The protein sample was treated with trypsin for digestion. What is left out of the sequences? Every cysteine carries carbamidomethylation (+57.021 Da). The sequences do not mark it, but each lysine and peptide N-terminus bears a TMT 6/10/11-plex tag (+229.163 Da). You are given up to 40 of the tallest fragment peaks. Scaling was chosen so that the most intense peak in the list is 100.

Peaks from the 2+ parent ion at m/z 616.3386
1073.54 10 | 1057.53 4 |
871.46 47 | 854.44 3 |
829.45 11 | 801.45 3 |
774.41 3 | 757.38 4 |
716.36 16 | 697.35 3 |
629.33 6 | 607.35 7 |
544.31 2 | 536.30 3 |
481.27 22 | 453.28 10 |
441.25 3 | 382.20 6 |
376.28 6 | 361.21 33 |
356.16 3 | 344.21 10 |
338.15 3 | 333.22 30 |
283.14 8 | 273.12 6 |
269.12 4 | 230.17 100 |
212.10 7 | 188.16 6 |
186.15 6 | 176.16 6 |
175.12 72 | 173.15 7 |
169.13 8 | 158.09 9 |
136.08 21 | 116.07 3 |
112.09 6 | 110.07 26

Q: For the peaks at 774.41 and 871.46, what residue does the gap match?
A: The separation is 97.05, consistent with proline (P) at residue mass 97.05.

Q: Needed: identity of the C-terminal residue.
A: It is arginine (R).

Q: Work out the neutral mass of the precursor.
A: Neutral mass: 1230.663 Da; formula: (m/z − 1.00728) × 2.

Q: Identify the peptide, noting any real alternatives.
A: MPNGSLLDR
Confidence: almost certain

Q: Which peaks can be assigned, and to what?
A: 175.12 (y1 +R) | 774.41 (y7) | 871.46 (y8 +P) | 361.21 (b1 +M) | 629.33 (b4 +PNG) | 716.36 (b5 +S) | 829.45 (b6 +L) | 158.09 (y1-17) | 273.12 (y2-17) | 757.38 (y7-17) | 854.44 (y8-17) | 333.22 (a1) | 544.31 (a3) | 801.45 (a6) | 212.10 (internal PN) | 269.12 (internal PNG) | 356.16 (internal PNGS) | 112.09 (R-17 immonium) | 230.17 (tag ion)

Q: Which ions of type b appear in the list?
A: b1, b4, b5 and b6.